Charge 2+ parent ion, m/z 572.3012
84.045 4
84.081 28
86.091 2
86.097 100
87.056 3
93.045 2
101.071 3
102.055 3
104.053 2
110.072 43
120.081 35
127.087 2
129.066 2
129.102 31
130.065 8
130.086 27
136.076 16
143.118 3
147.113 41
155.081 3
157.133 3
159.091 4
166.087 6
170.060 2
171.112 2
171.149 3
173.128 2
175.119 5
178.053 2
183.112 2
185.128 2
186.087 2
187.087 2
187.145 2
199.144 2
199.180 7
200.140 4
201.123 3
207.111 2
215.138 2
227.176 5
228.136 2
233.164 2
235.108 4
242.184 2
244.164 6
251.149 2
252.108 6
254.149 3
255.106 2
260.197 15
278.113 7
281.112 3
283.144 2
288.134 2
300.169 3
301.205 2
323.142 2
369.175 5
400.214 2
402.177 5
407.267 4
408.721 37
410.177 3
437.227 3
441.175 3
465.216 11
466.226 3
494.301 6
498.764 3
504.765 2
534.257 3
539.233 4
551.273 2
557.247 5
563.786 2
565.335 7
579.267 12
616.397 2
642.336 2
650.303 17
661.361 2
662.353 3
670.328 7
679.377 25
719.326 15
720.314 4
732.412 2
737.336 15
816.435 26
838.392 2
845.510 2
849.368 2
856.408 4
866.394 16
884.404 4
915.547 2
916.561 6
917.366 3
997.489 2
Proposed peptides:
1. [+27.9949]-WIHNASFLK: fairly high, 90%
Modifications: formylation on the N-terminus
Explained intensity: 73%
Bond coverage: 7 of 8
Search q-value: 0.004
Species: Segatella baroniae
Precursor neutral mass: 1142.588 Da
Residues the ladder does not order: W1-I2
Ion assignments: 84.081 (K-NH3 immonium) | 86.097 (L/I immonium) | 87.056 (N immonium) | 110.072 (H immonium) | 120.081 (F immonium) | 129.102 (y1-H2O) | 130.086 (y1-NH3) | 147.113 (y1) | 159.091 (W immonium) | 186.087 (int NA) | 187.087 (a1) | 207.111 (int SF-CO) | 235.108 (int SF) | 242.184 (y2-H2O) | 251.149 (int IH) | 252.108 (int HN) | 260.197 (y2) | 300.169 (a2) | 369.175 (b6++) | 407.267 (y3) | 408.721 (y7++) | 410.177 (int HNAS) | 437.227 (a3) | 494.301 (y4) | 551.273 (a4) | 563.786 (p-NH3++) | 565.335 (y5) | 579.267 (b4) | 650.303 (b5) | 661.361 (y6-H2O) | 662.353 (y6-NH3) | 679.377 (y6) | 719.326 (b6-H2O) | 720.314 (b6-NH3) | 737.336 (b6) | 816.435 (y7) | 856.408 (a7) | 866.394 (b7-H2O) | 884.404 (b7) | 997.489 (b8)

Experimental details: Organism of origin: Segatella baroniae B14. Sample conditions: strain: B14; material: cells; medium: M2-B. Proteolysis: trypsin. Spectra were recorded on Q Exactive HF using HCD fragmentation.